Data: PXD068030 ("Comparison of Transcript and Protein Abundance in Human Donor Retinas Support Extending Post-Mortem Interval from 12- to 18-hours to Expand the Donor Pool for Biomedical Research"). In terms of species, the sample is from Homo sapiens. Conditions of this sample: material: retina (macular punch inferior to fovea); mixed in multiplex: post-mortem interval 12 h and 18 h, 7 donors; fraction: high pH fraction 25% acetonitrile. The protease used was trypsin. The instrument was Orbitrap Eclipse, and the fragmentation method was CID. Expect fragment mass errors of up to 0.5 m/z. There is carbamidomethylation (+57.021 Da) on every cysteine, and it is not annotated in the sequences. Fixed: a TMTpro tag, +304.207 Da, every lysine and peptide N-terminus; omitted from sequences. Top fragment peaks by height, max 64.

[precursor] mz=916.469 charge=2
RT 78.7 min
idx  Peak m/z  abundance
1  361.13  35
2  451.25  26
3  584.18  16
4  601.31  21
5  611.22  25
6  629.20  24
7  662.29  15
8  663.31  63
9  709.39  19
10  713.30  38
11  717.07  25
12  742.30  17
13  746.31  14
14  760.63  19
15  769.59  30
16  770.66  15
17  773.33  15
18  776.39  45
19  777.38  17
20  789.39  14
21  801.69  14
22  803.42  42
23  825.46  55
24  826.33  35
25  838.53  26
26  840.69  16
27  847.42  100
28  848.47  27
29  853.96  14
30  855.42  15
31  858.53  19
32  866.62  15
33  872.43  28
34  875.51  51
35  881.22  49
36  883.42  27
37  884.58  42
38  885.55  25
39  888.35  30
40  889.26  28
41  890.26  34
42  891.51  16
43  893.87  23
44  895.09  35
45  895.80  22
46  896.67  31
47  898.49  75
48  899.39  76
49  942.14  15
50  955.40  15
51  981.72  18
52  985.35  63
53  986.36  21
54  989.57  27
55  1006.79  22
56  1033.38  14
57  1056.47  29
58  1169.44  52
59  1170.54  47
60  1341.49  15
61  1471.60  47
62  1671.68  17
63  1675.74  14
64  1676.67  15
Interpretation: SVGDLAPPEWDWR [high, 99%]
Calculated mass: 1830.9225 Da
Share of listed intensity explained: 30%
Bonds covered: 7 of 12
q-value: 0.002
Protein match: Cathepsin F (CTSF, Q9UBX1)
Organism: Homo sapiens
Measured neutral mass: 1830.923 Da
Residues whose order the peaks leave open: S1-V2, G3-D4, P8-E9, W10-D11, W12-R13
Peak assignments: y2 = 361.13; y4 = 662.29; y6 = 888.35; y7 = 985.35; y8 = 1056.47; y9 = 1169.44; y11 = 1341.49; b4 = 663.31; b5 = 776.39; b6 = 847.42; b11 = 1471.60; y5-H2O = 773.33; b5 iso1 = 777.38; b6 iso1 = 848.47; y7 iso1 = 986.36